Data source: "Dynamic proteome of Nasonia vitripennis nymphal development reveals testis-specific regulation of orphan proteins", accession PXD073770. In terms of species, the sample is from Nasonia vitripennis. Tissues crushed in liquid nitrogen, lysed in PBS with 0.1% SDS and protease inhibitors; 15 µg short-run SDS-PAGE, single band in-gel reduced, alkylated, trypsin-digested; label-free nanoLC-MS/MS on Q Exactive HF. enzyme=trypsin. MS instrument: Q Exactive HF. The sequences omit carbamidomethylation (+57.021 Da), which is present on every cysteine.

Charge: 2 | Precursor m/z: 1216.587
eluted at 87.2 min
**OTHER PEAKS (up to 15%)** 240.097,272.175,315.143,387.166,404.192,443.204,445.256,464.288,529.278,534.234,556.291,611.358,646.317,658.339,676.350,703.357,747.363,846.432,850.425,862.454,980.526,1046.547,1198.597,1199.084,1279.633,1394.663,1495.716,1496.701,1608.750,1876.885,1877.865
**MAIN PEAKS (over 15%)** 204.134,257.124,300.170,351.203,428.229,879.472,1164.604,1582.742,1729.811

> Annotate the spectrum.
y2+ 204.13
y3+ 351.20
y4+ 464.29
y5+ 611.36
y8+ 879.47
y9+ 980.53
y11+ 1164.60
y12+ 1279.63
y13+ 1394.66
y14+ 1495.72
y15+ 1582.74
y16+ 1729.81
y17+ 1876.89
b2+ 300.17
b3+ 428.23
b4+ 556.29
b5+ 703.36
b6+ 850.43
y8-NH3+ 862.45
a2+ 272.18
internal QQ 257.12
internal WQ 315.14
internal QQF 404.19
internal WQQ 443.20
internal PGNFI 529.28
internal PGNFIF 676.35

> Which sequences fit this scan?
LWQQFFSTDDPSTPGNFIFGK, probability 99%

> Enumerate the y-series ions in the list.
y2, y3, y4, y5, y8, y9, y11, y12, y13, y14, y15, y16 and y17.